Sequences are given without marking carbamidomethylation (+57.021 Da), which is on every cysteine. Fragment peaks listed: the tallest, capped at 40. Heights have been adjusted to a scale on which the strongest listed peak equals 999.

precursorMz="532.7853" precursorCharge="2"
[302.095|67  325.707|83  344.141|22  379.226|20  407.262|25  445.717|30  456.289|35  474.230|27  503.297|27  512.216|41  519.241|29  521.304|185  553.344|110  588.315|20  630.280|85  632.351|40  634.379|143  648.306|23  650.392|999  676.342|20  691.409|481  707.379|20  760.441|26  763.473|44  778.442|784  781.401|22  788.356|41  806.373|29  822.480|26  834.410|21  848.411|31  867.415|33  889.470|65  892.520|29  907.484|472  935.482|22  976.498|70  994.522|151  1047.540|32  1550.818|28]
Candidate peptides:
1. GDELPPIAPR (99%)
Modifications: none
Elemental formula: C47H77N13O15
Mass error: -9.5 ppm
Share of listed intensity explained: 31%
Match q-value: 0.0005
Precursor neutral mass: 1063.556 Da
Residues whose order the peaks leave open: G1-D2, I7-R10
Assignments: y4 (456.289); y5 (553.344); y6 (650.392); y6 2+ (325.707); y7 (763.473); y8 (892.520); b3 (302.095)
Probably co-isolated: ASESGLNFIK, 2+, precursor 533.28. Ions: y3 (407.262); y4 (521.304); y6 (691.409); y7 (778.442); y8 (907.484)

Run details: The material is from Periconia digitata. Sample conditions: strain: Y3 (CNCM I-4278); material: mycelium. The protein sample was treated with trypsin for digestion. The mass spectrometer used for acquisition was timsTOF Pro.